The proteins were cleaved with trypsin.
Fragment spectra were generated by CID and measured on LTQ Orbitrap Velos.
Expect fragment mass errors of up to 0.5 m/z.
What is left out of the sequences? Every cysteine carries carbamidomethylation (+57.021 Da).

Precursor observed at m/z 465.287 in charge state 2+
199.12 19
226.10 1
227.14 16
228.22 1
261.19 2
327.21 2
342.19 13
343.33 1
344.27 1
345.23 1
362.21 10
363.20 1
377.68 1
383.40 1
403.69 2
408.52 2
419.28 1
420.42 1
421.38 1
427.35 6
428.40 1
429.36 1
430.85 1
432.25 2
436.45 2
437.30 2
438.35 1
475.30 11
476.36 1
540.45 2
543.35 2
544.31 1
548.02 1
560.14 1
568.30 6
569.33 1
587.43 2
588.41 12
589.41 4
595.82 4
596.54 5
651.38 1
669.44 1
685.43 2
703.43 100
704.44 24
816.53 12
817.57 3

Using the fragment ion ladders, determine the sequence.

The 2+ precursor at m/z 465.287 corresponds to a neutral mass of 928.559 Da.

y ions read from the C-terminal end; the starting point is water plus a proton (19.018):
y? 362.21: +343.19 = unidentified residues
y? 475.30: +113.09 = L/I
y? 588.41: +113.11 = L/I
y? 703.43: +115.02 = D
y? 816.53: +113.10 = L/I
From: last y ion; to: whole peptide (MH+); difference: 113.04 = L/I

b ladder from the N-terminus, baseline proton = 1.007:
b2 227.14: +226.13 = maybe E + P, or L/I + L/I; order not shown
b3 342.19: +115.05 = D
b5 568.30: +226.11 = maybe E + P, or L/I + L/I; order not shown
Whole peptide (MH+, less water) minus the last b ion: 343.26 = unidentified residues

That gives LLDLL{343.19}; these steps do not settle the rest. Mass does not tell L from I, so L stands for either.

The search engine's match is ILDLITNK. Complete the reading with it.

The gap of 343.19 is TNK, calculated 343.186.
The peptide's calculated mass is 928.559 Da.

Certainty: firm
Ion assignments:
703.43  y6
704.44  y6 isotope
199.12  a2
227.14  b2
342.19  b3
816.53  y7
588.41  y5
475.30  y4
362.21  y3
568.30  b5
427.35  a4
589.41  y5 isotope
817.57  y7 isotope
476.36  y4 isotope
363.20  y3 isotope
569.33  b5 isotope